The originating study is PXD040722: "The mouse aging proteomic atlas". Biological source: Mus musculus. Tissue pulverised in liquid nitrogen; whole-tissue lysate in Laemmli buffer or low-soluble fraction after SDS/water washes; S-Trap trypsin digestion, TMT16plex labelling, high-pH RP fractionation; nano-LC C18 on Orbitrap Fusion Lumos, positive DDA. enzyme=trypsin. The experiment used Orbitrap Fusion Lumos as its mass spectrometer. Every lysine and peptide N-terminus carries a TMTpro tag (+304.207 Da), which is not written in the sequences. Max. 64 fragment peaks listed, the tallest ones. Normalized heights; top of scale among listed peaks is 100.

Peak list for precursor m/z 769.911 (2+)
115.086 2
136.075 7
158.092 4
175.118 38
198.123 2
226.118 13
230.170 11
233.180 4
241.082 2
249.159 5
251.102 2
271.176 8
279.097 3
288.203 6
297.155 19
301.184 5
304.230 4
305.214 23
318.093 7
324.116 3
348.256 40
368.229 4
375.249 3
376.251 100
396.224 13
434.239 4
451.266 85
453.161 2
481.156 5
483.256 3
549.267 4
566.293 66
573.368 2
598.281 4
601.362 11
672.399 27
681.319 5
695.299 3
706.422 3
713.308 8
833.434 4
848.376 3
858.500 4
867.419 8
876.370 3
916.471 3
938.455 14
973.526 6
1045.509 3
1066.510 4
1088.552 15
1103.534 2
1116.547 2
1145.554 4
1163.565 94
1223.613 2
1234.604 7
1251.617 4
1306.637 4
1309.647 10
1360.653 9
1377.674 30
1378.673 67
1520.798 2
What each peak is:
immonium Y	136.08
y1-NH3	158.09
y1	175.12
int PQ-CO	198.12
int PQ	226.12
int DY-CO	251.10
y2-NH3	271.18
int DY	279.10
y2	288.20
int PQA	297.16
intact tag	305.21
int SDD	318.09
a1	348.26
b1	376.25
int PQAV	396.22
y3-NH3	434.24
y3	451.27
int SDDY	481.16
int PQAVS	483.26
y4-NH3	549.27
y4	566.29
a3	573.37
int PQAVSD	598.28
b3	601.36
b4	672.40
y5	681.32
b6	858.50
y7	867.42
y8	938.46
b7	973.53
y9	1066.51
b8	1088.55
y10-H2O	1145.55
y10	1163.57
a9	1223.61
b9	1251.62
Ranking:
1) APQAVSDDYIR - 99%
Molecular formula: C61[13C]7H108N16[15N]2O22
Share of listed intensity explained: 76%
Backbone bonds with an ion: 9 of 10
Protein match: Myopalladin (Mypn, Q5DTJ9)
Protein positions: 863-873
Protein's organism: Mus musculus
Measured neutral mass: 1537.807 Da